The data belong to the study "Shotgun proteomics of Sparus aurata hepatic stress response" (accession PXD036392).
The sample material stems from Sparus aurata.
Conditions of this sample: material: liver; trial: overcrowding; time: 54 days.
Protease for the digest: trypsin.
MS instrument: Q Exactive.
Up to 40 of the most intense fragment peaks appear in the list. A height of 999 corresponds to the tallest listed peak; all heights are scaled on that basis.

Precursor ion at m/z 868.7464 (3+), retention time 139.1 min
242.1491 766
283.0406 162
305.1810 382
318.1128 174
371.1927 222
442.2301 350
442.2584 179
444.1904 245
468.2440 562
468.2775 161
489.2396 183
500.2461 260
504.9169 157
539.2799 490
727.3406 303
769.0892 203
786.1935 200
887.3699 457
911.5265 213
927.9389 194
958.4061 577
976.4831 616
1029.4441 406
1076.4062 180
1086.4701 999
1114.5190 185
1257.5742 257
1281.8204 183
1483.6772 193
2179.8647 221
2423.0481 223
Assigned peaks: y(3) +TGK (305.1810), y(4) +Y (468.2440), y(5) +A (539.2799), y(7) +GM (727.3406), y(8) +C(cam) (887.3699), y(8)++ (444.1904), y(9) +A (958.4061), y(10) +A (1029.4441), y(11) +G (1086.4701), b(2) +LQ (242.1491), int(DMA) (318.1128)
Match: LQFVDMATGSLGQGLGAAC(cam)GMAYTGK
ID confidence: 90%
Formula: C111H178N30O36S3
Error: -0.3 ppm
Explained intensity: 54%
From protein: Transketolase (TKTL2, A0A671USA3)
Protein positions: 120-145
Taxon: Sparus aurata
Residues the ladder does not order: L1-Q2, F3-L15, G20-M21, T24-K26